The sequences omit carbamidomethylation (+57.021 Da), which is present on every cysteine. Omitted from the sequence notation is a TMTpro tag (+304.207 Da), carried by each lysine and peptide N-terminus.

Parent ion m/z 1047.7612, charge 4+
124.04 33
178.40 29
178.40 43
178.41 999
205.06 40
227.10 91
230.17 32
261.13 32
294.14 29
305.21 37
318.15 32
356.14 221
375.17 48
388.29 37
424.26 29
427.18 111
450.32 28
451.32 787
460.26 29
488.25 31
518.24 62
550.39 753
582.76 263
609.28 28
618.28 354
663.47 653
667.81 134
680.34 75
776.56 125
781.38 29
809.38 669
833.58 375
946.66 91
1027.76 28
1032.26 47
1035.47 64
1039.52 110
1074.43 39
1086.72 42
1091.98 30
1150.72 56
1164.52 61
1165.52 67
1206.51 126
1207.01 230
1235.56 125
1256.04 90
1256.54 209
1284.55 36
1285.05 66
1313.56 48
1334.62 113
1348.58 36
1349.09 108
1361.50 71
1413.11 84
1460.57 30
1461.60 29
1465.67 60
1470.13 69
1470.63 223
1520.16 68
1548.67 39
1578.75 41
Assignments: 205.06 int GM(ox) | 227.10 int EP | 261.13 int M(ox)L | 305.21 cleaved tag | 318.15 int GM(ox)L | 356.14 int EPE | 375.17 int GM(ox)LG | 427.18 int PEEA | 451.32 y(1) | 550.39 y(2) | 663.47 y(3) | 680.34 b(4) | 776.56 y(4) | 781.38 a(5) | 809.38 b(5) | 833.58 y(5) | 946.66 y(6) | 1035.47 b(7) | 1086.72 y(8)-CH4SO | 1150.72 y(8) | 1164.52 b(8) | 1165.52 b(8) isotope | 1206.51 b(19)++ | 1207.01 b(19)++ isotope | 1235.56 b(9) | 1256.04 b(20)++ | 1256.54 b(20)++ isotope | 1284.55 b(21)++ | 1285.05 b(21)++ isotope | 1334.62 b(10) | 1348.58 b(23)++ | 1349.09 b(23)++ isotope | 1461.60 b(25)-NH3++ | 1465.67 b(11) | 1470.13 b(25)++ | 1470.63 b(25)++ isotope | 1578.75 b(12)
Putative IDs:
#1 GTGCEPEEAVMIGDDCRDDVGGAQDVGM(ox)LGILVK (prob. 99%)
Monoisotopic mass: 4187.0140 Da
Matched intensity: 69%
Bond coverage: 20 of 33
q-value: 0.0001
Neutral mass: 4187.016 Da
Stretches of unproven order: G1-C4, P6-E7, G13-D19, G22-A23, Q24-D25, G27-M28

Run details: Organism: Homo sapiens. Digestion enzyme: trypsin. The mass spectrometer used was Orbitrap Fusion Lumos, with HCD as the fragmentation method.